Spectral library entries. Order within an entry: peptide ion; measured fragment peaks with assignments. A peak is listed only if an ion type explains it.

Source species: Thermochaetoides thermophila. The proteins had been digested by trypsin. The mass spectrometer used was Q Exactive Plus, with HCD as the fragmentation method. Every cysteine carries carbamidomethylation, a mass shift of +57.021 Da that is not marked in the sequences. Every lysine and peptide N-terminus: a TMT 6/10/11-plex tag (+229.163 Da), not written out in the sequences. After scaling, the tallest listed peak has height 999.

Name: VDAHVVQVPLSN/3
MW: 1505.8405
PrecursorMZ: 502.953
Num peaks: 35
110.071 102 imm. H
133.060 445 y1
183.149 89 internal PL-CO
197.128 17 internal VP
200.139 25 internal VQ-CO
201.123 20 internal LS
202.082 37 y2-H2O
203.066 221 y2-NH3
211.144 57 internal PL
220.092 277 y2
228.134 63 internal VQ
230.170 51 cleaved tag
280.165 37 internal PLS-H2O
298.175 59 internal PLS
326.684 551 b4^2
327.203 26 internal VVQ
376.218 547 b5^2
412.219 46 y4-H2O
413.199 19 y4-NH3
425.752 393 b6^2
430.229 33 y4
444.264 87 b2
480.776 23 b7-H2O^2
489.781 999 b7^2
515.301 135 b3
530.310 39 b8-H2O^2
530.805 32 b8-NH3^2
539.314 298 b8^2
624.367 30 a4
652.361 297 b4
723.433 26 a5
751.429 147 b5
850.498 156 b6
978.556 86 b7
1077.622 41 b8
Probability: 0.99

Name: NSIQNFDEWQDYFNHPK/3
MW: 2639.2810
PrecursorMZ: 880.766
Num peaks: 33
110.071 157 imm. H
120.080 90 imm. F
136.075 61 imm. Y
159.091 191 imm. W
230.170 211 cleaved tag
344.212 54 b1
362.717 42 y4^2
376.274 178 y1
430.171 39 internal WQD
431.244 75 b2
473.327 999 y2
517.784 39 y6^2
544.328 163 b3
592.374 33 y3-H2O
610.387 95 y3
672.387 184 b4
707.409 36 y4-NH3
724.425 107 y4
786.429 129 b5
796.890 37 y10^2
871.498 104 y5
875.092 56 prec-NH3^3
933.495 73 b6
1031.501 28 b7-NH3
1034.555 64 y6
1048.525 179 b7
1132.562 27 y7-NH3
1149.578 121 y7
1160.546 44 b8-NH3
1177.566 347 b8
1277.649 30 y8
1363.648 75 b9
1606.732 46 b11
Probability: 0.99